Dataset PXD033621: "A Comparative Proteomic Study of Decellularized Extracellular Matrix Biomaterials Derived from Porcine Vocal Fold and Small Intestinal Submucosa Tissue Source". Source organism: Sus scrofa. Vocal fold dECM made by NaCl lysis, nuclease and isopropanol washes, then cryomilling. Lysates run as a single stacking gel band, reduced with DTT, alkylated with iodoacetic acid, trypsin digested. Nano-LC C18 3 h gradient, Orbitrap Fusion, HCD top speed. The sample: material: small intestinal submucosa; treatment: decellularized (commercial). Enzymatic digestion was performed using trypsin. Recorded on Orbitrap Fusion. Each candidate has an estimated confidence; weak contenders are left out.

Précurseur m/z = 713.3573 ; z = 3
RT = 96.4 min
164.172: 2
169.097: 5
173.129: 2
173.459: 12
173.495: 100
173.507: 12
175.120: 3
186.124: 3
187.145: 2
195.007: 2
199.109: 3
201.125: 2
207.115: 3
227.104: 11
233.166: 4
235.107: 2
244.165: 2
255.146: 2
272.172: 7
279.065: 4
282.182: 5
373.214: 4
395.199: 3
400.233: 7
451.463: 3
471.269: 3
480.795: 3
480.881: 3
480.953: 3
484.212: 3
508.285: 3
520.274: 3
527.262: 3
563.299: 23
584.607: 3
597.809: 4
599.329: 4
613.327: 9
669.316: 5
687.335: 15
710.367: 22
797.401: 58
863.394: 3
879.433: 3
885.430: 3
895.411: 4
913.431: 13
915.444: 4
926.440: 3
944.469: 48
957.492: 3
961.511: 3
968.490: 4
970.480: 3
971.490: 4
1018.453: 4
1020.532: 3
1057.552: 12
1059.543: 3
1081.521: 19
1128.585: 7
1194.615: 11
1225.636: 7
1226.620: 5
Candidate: GKDGESLPEPALFSFYQPR 0.99
Modifications: none; Monoisotopic mass: 2137.0480 Da; Matched intensity: 58%; Bond coverage: 12 of 18; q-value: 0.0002; Neutral mass: 2137.050 Da; Order taken from the database: G1-K2, D3-L7, P8-E9
Assigned peaks:
169.097,b2-NH3
173.129,internal-SL-CO
175.120,y1
186.124,b2
199.109,internal-PE-CO
201.125,internal-SL
227.104,internal-PE
235.107,b5-H2O^2+
255.146,y2-NH3
272.172,y2
282.182,internal-PAL
395.199,internal-PEPA
400.233,y3
520.274,y8-H2O^2+
563.299,y4
597.809,b12^2+
613.327,y10^2+
687.335,b7
710.367,y5
797.401,y6
895.411,b9-H2O
913.431,b9
944.469,y7
1057.552,y8
1081.521,b11
1128.585,y9
1194.615,b12
1225.636,y10